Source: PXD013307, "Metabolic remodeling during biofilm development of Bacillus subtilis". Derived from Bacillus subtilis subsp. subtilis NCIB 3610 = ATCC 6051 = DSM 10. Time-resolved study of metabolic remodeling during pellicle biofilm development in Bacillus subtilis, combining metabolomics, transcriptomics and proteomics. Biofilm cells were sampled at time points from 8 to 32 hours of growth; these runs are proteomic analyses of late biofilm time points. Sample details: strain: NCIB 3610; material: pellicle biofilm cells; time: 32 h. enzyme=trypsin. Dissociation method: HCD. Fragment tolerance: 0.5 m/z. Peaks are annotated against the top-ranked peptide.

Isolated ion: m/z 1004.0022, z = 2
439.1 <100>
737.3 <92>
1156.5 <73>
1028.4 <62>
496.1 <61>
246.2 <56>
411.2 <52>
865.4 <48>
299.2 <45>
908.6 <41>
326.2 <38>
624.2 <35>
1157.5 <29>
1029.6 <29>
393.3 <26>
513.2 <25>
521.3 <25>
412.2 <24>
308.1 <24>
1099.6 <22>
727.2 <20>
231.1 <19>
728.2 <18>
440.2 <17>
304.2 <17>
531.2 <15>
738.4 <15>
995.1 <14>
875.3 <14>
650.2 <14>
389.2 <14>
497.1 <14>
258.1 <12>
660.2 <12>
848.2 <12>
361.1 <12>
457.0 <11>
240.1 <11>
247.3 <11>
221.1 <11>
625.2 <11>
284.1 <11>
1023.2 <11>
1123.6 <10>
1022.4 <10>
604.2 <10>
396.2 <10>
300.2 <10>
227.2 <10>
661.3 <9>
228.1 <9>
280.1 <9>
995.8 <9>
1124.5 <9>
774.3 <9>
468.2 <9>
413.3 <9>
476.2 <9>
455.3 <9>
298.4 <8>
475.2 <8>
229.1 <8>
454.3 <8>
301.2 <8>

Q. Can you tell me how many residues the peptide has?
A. The peptide is 18 residues long.

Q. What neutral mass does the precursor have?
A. The value is 2005.990 Da, the product of (m/z − 1.00728) and 2.

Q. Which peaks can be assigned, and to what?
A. y2 +AR at 246.2; y3 +F at 393.3; y4 +Q at 521.3; y5 +E at 650.2; y7 +QS at 865.4; y8 +Y at 1028.4; y9 +A at 1099.6; y10 +G at 1156.5; b3 +[-17.0265]-QTL at 326.2; b4 +L at 439.1; b5 +G at 496.1; b6 +Q at 624.2; b9 +ING at 908.6; b3-H2O at 308.1; a4 at 411.2; a5 at 468.2; y6 or b7 at 737.3; precursor-H2O++ at 995.1; b4 13C at 440.2; b5 13C at 497.1; b6 13C at 625.2; y8 13C at 1029.6; y10 13C at 1157.5

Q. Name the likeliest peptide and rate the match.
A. [-17.0265]-QTLLGQINGAYQSEQFAR
ID confidence: almost certain, 99%
Alternative assignments: none

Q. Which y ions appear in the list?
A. y2, y3, y4, y5, y7, y8, y9 and y10.

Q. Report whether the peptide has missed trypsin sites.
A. None.

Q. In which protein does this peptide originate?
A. Putative NAD(P)H nitroreductase YodC (yodC, P81102), residues 109 to 126.

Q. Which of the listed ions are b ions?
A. b3, b4, b5, b6 and b9.